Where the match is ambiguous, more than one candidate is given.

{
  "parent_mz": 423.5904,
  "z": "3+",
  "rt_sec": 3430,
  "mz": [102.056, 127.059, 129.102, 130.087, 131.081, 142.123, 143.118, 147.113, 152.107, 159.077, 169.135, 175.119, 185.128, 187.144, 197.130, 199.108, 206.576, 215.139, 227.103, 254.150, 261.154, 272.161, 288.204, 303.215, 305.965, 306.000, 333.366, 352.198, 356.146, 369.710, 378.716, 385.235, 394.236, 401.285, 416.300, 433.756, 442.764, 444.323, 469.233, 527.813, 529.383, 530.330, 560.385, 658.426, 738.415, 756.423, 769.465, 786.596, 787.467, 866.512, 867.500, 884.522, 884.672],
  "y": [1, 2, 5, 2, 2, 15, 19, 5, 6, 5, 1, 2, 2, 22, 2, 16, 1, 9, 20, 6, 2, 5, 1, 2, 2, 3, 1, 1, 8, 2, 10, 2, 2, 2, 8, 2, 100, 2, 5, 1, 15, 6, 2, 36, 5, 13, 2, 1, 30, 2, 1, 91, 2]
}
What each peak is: 147.11: y1 | 303.22: y2 | 416.30: y3 | 529.38: y4 | 658.43: y5 | 787.47: y6 | 394.24: y6++ | 884.52: y7 | 442.76: y7++ | 527.81: y9++ | 215.14: b2 | 272.16: b3 | 129.10: y1-H2O | 130.09: y1-NH3 | 769.47: y6-H2O | 385.24: y6-H2O++ | 866.51: y7-H2O | 867.50: y7-NH3 | 433.76: y7-H2O++ | 197.13: b2-H2O | 254.15: b3-H2O | 187.14: a2 | 131.08: int TG-CO | 159.08: int TG | 199.11: int PE-CO | 227.10: int PE | 356.15: int PEE | 469.23: int IPEE | 738.42: int PEELIR | 102.06: E immonium
Plausible peptides:
  ITGIPEELIRK (prob. 99%)
Mods: none
Chemical formula: C57H101N15O17
Precursor error: -0.5 ppm
Explained intensity: 81%
Cleavages seen: 9 of 10
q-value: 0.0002
Protein match: Formate dehydrogenase-H (Selenocysteine) (fdhF, Q180G2)
Location: 269-279
Species: Clostridioides difficile

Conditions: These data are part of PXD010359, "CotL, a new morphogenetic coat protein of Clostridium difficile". Source species: Clostridioides difficile 630. Sample details: strain: 630; material: spores; extract: total spore proteins, urea 8 M. Proteolysis: trypsin. Note that the data were acquired on Q Exactive HF with HCD fragmentation.